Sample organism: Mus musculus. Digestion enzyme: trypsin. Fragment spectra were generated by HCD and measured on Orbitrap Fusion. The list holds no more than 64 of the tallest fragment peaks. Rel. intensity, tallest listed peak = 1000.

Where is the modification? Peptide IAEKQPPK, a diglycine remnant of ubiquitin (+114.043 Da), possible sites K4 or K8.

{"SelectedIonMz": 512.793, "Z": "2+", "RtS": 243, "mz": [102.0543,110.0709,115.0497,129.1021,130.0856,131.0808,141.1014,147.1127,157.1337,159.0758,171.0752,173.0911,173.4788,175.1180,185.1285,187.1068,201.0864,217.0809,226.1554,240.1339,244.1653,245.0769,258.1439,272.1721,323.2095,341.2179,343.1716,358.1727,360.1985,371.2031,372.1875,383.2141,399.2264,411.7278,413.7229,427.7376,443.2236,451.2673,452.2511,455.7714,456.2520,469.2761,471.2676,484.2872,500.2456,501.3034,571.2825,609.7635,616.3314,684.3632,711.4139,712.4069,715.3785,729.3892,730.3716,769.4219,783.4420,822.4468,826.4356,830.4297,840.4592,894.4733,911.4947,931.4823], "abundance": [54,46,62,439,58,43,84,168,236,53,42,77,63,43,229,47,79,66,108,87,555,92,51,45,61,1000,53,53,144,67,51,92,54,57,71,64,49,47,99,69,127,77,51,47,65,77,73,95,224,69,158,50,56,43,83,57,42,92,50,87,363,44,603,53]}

What is seen for y1 at 147.1127, y2 at 244.1653 and y3 at 341.2179 fits K4 and does not fit K8. The modified residue is K4: IAEK[GG]QPPK.

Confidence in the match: 0.99
Fragment ions: y3 341.22; y7 911.49; y2 244.17; y1-H2O 129.10; y6 840.46; a2 157.13; b2 185.13; y1 147.11; y5 711.41; y7++ 456.25; y2-H2O 226.16; y4-NH3 452.25; y6-H2O 822.45; internal AE 201.09; internal AE-CO 173.09; y4 469.28; internal AEK[GG]Q 571.28; b5 684.36; internal K[GG]Q 371.20; internal EK[GG]Q 500.25; y3-H2O 323.21; y1-NH3 130.09; y6-H2O++ 411.73; immonium E 102.05; internal EK[GG] 372.19; internal AEK[GG] 443.22; y4-H2O 451.27; y7-NH3 894.47